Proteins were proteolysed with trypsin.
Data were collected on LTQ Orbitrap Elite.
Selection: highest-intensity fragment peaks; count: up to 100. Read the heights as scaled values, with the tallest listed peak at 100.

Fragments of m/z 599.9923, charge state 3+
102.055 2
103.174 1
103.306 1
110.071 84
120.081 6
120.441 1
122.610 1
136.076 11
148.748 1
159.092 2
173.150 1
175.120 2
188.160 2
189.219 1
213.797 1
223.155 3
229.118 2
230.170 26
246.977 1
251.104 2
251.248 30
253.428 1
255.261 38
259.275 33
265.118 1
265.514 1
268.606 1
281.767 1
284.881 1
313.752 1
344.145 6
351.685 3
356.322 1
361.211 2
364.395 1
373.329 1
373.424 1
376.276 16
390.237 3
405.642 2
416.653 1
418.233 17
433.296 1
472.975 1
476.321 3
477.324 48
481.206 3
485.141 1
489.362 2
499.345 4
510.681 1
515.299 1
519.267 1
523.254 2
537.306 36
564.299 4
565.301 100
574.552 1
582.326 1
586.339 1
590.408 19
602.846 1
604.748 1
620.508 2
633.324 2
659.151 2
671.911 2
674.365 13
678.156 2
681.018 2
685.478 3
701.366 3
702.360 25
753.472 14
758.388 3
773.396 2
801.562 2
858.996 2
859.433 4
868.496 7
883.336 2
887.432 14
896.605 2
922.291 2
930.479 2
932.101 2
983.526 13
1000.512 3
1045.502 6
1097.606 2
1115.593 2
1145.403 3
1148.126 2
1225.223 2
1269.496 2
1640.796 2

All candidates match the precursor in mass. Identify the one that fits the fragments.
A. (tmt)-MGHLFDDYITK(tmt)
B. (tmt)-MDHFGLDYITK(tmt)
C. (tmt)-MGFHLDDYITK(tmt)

Answer: C

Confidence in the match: very strong, 99%
Ion assignments: 110.071 -> immonium H; 120.081 -> immonium F; 136.076 -> immonium Y; 229.118 -> internal LD; 230.170 -> cleaved tag; 344.145 -> internal LDD; 351.685 -> b4²⁺; 361.211 -> b1; 376.276 -> y1; 390.237 -> a2; 418.233 -> b2; 477.324 -> y2; 481.206 -> internal HLDD; 523.254 -> b7²⁺; 537.306 -> a3; 565.301 -> b3; 590.408 -> y3; 674.365 -> a4; 702.360 -> b4; 753.472 -> y4; 868.496 -> y5; 930.479 -> b6; 983.526 -> y6; 1045.502 -> b7